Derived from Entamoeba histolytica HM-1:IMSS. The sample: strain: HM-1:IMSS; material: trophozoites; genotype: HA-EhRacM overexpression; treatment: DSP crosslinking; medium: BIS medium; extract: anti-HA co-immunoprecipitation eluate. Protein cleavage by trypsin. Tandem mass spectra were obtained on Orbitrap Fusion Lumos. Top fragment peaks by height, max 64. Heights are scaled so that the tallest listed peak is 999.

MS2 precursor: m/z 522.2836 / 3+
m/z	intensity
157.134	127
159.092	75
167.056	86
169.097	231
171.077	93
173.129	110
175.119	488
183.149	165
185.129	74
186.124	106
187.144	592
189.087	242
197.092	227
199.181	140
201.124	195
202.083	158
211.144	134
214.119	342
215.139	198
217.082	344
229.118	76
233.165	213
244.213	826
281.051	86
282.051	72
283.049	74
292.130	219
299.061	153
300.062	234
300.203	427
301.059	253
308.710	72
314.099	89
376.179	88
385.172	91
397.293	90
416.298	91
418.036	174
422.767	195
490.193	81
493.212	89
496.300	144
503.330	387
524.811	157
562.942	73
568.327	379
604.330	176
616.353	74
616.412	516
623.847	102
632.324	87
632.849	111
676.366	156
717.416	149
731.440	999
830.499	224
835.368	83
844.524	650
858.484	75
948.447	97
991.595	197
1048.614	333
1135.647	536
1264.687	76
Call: VNSESGFIDLSLKR [very high]
Elemental formula: C68H113N19O23
Mass error: +2.1 ppm
Source protein: Eukaryotic translation initiation factor 2 alpha subunit, putative (EHI_005100, C4M0A4)
Protein's organism: Entamoeba histolytica
Observed mass: 1563.829 Da
Order taken from the database: V1-N2, L12-K13
Fragment ions:
157.134	127	none
159.092	75	none
167.056	86	none
169.097	231	none
171.077	93	none
173.129	110	int(LS-CO)
175.119	488	y1
183.149	165	none
185.129	74	none
186.124	106	a2
187.144	592	none
189.087	242	int(SE-CO)
197.092	227	b2-NH3
199.181	140	none
201.124	195	int(LS)
202.083	158	int(NS)
211.144	134	none
214.119	342	b2
215.139	198	none
217.082	344	int(SE)
229.118	76	int(ID)
233.165	213	none
244.213	826	none
281.051	86	none
282.051	72	none
283.049	74	none
292.130	219	int(SGF)
299.061	153	none
300.062	234	none
300.203	427	none
301.059	253	none
308.710	72	y5++
314.099	89	none
376.179	88	none
385.172	91	none
397.293	90	none
416.298	91	y3
418.036	174	none
422.767	195	y7++
490.193	81	none
493.212	89	none
496.300	144	y8++
503.330	387	y4
524.811	157	y9++
562.942	73	none
568.327	379	y10++
604.330	176	none
616.353	74	none
616.412	516	y5
623.847	102	y11-H2O++
632.324	87	none
632.849	111	y11++
676.366	156	y12++
717.416	149	none
731.440	999	y6
830.499	224	none
835.368	83	none
844.524	650	y7
858.484	75	none
948.447	97	none
991.595	197	y8
1048.614	333	y9
1135.647	536	y10
1264.687	76	y11